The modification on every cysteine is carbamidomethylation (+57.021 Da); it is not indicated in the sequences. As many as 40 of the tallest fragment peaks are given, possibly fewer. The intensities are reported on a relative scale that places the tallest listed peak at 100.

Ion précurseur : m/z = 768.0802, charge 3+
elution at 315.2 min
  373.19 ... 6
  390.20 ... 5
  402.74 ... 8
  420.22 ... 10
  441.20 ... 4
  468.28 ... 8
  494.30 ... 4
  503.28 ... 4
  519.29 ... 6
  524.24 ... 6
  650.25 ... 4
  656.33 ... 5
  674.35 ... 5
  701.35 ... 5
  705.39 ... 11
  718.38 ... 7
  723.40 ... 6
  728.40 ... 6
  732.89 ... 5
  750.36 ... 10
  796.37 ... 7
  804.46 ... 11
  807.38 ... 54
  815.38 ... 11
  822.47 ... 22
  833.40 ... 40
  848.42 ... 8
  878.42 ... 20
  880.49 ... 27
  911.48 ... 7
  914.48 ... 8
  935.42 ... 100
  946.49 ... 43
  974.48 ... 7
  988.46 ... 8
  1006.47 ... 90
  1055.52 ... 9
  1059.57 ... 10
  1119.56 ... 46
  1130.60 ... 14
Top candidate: FTPGASLPLSVLLAGAGCAVGSTR [90%]
Precursor error: +1.6 ppm | Bond coverage: 8 of 23 | Measured neutral mass: 2301.219 Da | Order not shown by the fragments: F1-L7, P8-L12, A14-G15, C18-A19, G21-R24
Marked peaks:
y4: 420.22
y5: 519.29
b7: 674.35
y7: 750.36
y8: 807.38
y9: 878.42
y11-H2O: 988.46
y11: 1006.47
y12: 1119.56

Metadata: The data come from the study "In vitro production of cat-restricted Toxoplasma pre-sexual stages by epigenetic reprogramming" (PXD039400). Species listed for the study: Homo sapiens and Toxoplasma gondii RH. Conditions of this sample: strain: RH AP2XII-1 mAID / AP2XI-2 mAID; material: infected human foreskin fibroblast cells; genotype: AP2XII-1 and AP2XI-2 conditional double knockdown (auxin-inducible degron); treatment: indole-3-acetic acid (AP2 depletion); time: 48 h; medium: DMEM with 10% fetal bovine serum. enzyme=trypsin. The instrument in this experiment was Q Exactive HF.